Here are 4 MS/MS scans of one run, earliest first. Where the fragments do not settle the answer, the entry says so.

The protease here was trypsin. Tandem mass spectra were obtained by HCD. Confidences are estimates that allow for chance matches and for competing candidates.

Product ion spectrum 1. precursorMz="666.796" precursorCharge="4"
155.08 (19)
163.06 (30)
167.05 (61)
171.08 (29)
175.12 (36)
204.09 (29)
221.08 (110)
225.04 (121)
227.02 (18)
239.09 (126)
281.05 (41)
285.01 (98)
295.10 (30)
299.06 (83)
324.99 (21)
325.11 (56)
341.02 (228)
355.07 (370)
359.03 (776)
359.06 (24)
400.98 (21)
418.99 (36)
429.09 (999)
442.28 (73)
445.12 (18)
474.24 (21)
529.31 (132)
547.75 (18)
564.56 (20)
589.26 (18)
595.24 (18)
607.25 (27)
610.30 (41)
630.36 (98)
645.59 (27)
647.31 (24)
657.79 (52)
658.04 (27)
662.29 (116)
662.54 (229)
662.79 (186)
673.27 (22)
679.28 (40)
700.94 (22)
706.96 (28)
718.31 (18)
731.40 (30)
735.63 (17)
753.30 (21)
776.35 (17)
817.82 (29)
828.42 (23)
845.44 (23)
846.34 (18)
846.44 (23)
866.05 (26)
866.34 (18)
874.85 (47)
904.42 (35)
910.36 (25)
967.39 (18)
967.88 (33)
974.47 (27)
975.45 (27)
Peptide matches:
#1 TTHGSESDGHSHGSQEGGANTTSGPIR, 0.90
Calculated monoisotopic mass: 2663.1556 Da
Backbone bonds with an ion: 10 of 26
Measured neutral mass: 2663.155 Da
Peptide ends: one end was not made by the enzyme
Matched peaks:
155.08 (19) (?)
163.06 (30) (?)
167.05 (61) (?)
171.08 (29) (?)
175.12 (36) (y1)
204.09 (29) (?)
221.08 (110) (?)
225.04 (121) (?)
227.02 (18) (?)
239.09 (126) (?)
281.05 (41) (?)
285.01 (98) (?)
295.10 (30) (?)
299.06 (83) (?)
324.99 (21) (?)
325.11 (56) (?)
341.02 (228) (?)
355.07 (370) (?)
359.03 (776) (?)
359.06 (24) (?)
400.98 (21) (?)
418.99 (36) (?)
429.09 (999) (?)
442.28 (73) (y4)
445.12 (18) (?)
474.24 (21) (?)
529.31 (132) (y5)
547.75 (18) (?)
564.56 (20) (b17+++)
589.26 (18) (?)
595.24 (18) (b6-H2O)
607.25 (27) (b19+++)
610.30 (41) (?)
630.36 (98) (y6)
645.59 (27) (?)
647.31 (24) (?)
657.79 (52) (?)
658.04 (27) (?)
662.29 (116) (prec-H2O++++)
662.54 (229) (prec-NH3++++)
662.79 (186) (prec-NH3++++ M+1)
673.27 (22) (?)
679.28 (40) (?)
700.94 (22) (?)
706.96 (28) (?)
718.31 (18) (?)
731.40 (30) (y7)
735.63 (17) (?)
753.30 (21) (b15++)
776.35 (17) (y16-NH3++)
817.82 (29) (b16++)
828.42 (23) (y8-NH3)
845.44 (23) (y8)
846.34 (18) (b17++)
846.44 (23) (?)
866.05 (26) (?)
866.34 (18) (b18-NH3++)
874.85 (47) (b18++)
904.42 (35) (?)
910.36 (25) (b19++)
967.39 (18) (b20++)
967.88 (33) (b20++ M+1)
974.47 (27) (?)
975.45 (27) (?)

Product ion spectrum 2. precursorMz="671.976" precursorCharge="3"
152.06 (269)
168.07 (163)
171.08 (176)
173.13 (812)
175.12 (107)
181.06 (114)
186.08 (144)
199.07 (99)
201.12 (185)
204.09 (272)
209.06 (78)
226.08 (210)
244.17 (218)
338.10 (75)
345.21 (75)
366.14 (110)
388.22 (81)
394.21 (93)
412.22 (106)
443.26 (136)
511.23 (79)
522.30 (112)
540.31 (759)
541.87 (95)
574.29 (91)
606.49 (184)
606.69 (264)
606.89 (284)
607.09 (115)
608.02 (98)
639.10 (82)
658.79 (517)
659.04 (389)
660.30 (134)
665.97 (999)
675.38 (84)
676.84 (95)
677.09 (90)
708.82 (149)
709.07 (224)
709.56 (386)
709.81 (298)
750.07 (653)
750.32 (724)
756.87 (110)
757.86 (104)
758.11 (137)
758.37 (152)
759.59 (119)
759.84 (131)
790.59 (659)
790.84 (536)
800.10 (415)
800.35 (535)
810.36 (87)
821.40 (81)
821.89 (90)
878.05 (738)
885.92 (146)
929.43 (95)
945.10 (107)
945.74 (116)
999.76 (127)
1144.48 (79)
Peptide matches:
#1 ENEEDEHSVNYKPPAQK, 0.80
Measured neutral mass: 2012.906 Da
Matched peaks:
152.06 (269) (?)
168.07 (163) (?)
171.08 (176) (?)
173.13 (812) (?)
175.12 (107) (?)
181.06 (114) (?)
186.08 (144) (?)
199.07 (99) (?)
201.12 (185) (?)
204.09 (272) (?)
209.06 (78) (?)
226.08 (210) (b2-H2O)
244.17 (218) (?)
338.10 (75) (?)
345.21 (75) (?)
366.14 (110) (?)
388.22 (81) (?)
394.21 (93) (?)
412.22 (106) (?)
443.26 (136) (y4)
511.23 (79) (?)
522.30 (112) (?)
540.31 (759) (y5)
541.87 (95) (?)
574.29 (91) (?)
606.49 (184) (?)
606.69 (264) (?)
606.89 (284) (?)
607.09 (115) (?)
608.02 (98) (?)
639.10 (82) (?)
658.79 (517) (?)
659.04 (389) (?)
660.30 (134) (?)
665.97 (999) (prec-H2O+++)
675.38 (84) (?)
676.84 (95) (?)
677.09 (90) (?)
708.82 (149) (?)
709.07 (224) (?)
709.56 (386) (?)
709.81 (298) (?)
750.07 (653) (?)
750.32 (724) (?)
756.87 (110) (y13++)
757.86 (104) (?)
758.11 (137) (?)
758.37 (152) (?)
759.59 (119) (?)
759.84 (131) (?)
790.59 (659) (?)
790.84 (536) (?)
800.10 (415) (?)
800.35 (535) (?)
810.36 (87) (?)
821.40 (81) (y14++)
821.89 (90) (?)
878.05 (738) (?)
885.92 (146) (y15++)
929.43 (95) (?)
945.10 (107) (?)
945.74 (116) (?)
999.76 (127) (?)
1144.48 (79) (?)

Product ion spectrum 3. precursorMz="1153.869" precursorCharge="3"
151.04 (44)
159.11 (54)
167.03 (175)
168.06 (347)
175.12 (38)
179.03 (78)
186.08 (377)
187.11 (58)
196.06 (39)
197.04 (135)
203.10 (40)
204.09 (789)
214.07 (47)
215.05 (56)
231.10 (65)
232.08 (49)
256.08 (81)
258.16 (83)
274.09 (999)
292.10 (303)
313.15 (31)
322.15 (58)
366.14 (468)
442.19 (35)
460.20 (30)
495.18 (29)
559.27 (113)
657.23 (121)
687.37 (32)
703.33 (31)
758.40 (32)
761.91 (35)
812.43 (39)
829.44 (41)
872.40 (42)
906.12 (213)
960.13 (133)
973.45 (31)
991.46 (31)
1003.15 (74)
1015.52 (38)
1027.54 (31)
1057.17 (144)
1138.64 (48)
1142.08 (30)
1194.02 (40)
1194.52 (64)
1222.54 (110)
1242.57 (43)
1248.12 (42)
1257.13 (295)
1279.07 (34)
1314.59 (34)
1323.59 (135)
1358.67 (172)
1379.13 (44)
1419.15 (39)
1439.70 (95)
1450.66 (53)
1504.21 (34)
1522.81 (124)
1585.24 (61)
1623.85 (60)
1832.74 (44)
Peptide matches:
#1 SVVC[+57.0215]LGSGAALGPGQGEAGAGTGQSC[+57.0215]PTGSRPPDM[+15.9949]R with an M+1 precursor, 0.75
#2 SVVC[+57.0215]LGSGAALGP[+15.9949]GQGEAGAGTGQSC[+57.0215]PTGSRPPDMR with an M+1 precursor, 0.15
Positional isomers that this scan does not fully resolve.
Measured neutral mass: 3458.585 Da (M+1 peak)
Matched peaks (top candidate):
151.04 (44) (?)
159.11 (54) (a2)
167.03 (175) (?)
168.06 (347) (?)
175.12 (38) (y1)
179.03 (78) (?)
186.08 (377) (?)
187.11 (58) (b2)
196.06 (39) (?)
197.04 (135) (?)
203.10 (40) (?)
204.09 (789) (?)
214.07 (47) (?)
215.05 (56) (?)
231.10 (65) (?)
232.08 (49) (?)
256.08 (81) (?)
258.16 (83) (y2-CH4SO)
274.09 (999) (?)
292.10 (303) (?)
313.15 (31) (?)
322.15 (58) (y2)
366.14 (468) (?)
442.19 (35) (?)
460.20 (30) (?)
495.18 (29) (?)
559.27 (113) (?)
657.23 (121) (?)
687.37 (32) (?)
703.33 (31) (?)
758.40 (32) (?)
761.91 (35) (?)
812.43 (39) (?)
829.44 (41) (?)
872.40 (42) (?)
906.12 (213) (?)
960.13 (133) (?)
973.45 (31) (?)
991.46 (31) (?)
1003.15 (74) (?)
1015.52 (38) (b11)
1027.54 (31) (?)
1057.17 (144) (?)
1138.64 (48) (?)
1142.08 (30) (?)
1194.02 (40) (y24++)
1194.52 (64) (y24++ M+1)
1222.54 (110) (y25++)
1242.57 (43) (?)
1248.12 (42) (?)
1257.13 (295) (?)
1279.07 (34) (y26++)
1314.59 (34) (y27++)
1323.59 (135) (?)
1358.67 (172) (?)
1379.13 (44) (?)
1419.15 (39) (?)
1439.70 (95) (?)
1450.66 (53) (y31++)
1504.21 (34) (?)
1522.81 (124) (?)
1585.24 (61) (?)
1623.85 (60) (?)
1832.74 (44) (?)

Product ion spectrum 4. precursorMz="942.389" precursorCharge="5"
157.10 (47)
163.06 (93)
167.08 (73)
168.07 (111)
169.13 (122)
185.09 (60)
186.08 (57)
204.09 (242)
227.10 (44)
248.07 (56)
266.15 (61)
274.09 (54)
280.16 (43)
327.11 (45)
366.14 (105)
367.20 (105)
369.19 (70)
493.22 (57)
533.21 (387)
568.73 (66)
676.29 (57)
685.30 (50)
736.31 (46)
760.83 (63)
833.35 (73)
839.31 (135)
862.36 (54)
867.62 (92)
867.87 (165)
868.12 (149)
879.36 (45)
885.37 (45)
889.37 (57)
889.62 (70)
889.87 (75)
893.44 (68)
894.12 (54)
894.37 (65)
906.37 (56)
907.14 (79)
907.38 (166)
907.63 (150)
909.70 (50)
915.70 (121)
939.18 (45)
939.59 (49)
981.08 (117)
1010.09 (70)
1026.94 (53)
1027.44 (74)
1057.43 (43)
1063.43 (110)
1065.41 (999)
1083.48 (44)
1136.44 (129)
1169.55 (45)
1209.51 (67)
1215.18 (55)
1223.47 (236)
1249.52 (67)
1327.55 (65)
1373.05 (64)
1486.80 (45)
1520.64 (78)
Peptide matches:
#1 RPDFC[+57.0215]PLQC[+57.0215]PAH[+57.0215]SHYELC[+57.0215]GDSC[+57.0215]PVSC[+57.0215]PSLSAPEGC[+57.0215]ESAC[+57.0215]R, 0.15
#2 RPDFC[+57.0215]PLQC[+57.0215]PAHSH[+57.0215]YELC[+57.0215]GDSC[+57.0215]PVSC[+57.0215]PSLSAPEGC[+57.0215]ESAC[+57.0215]R, 0.15
Positional isomers that this scan does not fully resolve.
Measured neutral mass: 4706.909 Da
Matched peaks (top candidate):
157.10 (47) (internal-PS-CO)
163.06 (93) (?)
167.08 (73) (internal-PS-H2O)
168.07 (111) (?)
169.13 (122) (?)
185.09 (60) (internal-PS)
186.08 (57) (?)
204.09 (242) (?)
227.10 (44) (internal-PE)
248.07 (56) (internal-SC[+57.0215])
266.15 (61) (?)
274.09 (54) (?)
280.16 (43) (?)
327.11 (45) (?)
366.14 (105) (?)
367.20 (105) (?)
369.19 (70) (b3)
493.22 (57) (y4)
533.21 (387) (y9++)
568.73 (66) (y10++)
676.29 (57) (b5)
685.30 (50) (?)
736.31 (46) (?)
760.83 (63) (y14++)
833.35 (73) (b20+++)
839.31 (135) (y7)
862.36 (54) (b21+++)
867.62 (92) (?)
867.87 (165) (?)
868.12 (149) (?)
879.36 (45) (?)
885.37 (45) (?)
889.37 (57) (?)
889.62 (70) (?)
889.87 (75) (?)
893.44 (68) (?)
894.12 (54) (?)
894.37 (65) (?)
906.37 (56) (?)
907.14 (79) (?)
907.38 (166) (?)
907.63 (150) (?)
909.70 (50) (?)
915.70 (121) (b22+++)
939.18 (45) (?)
939.59 (49) (?)
981.08 (117) (b24+++)
1010.09 (70) (b25+++)
1026.94 (53) (b16++)
1027.44 (74) (b16++ M+1)
1057.43 (43) (?)
1063.43 (110) (b26+++)
1065.41 (999) (y9)
1083.48 (44) (b17++)
1136.44 (129) (y10)
1169.55 (45) (?)
1209.51 (67) (?)
1215.18 (55) (b31+++)
1223.47 (236) (y11)
1249.52 (67) (b20++)
1327.55 (65) (?)
1373.05 (64) (b22++)
1486.80 (45) (?)
1520.64 (78) (y14)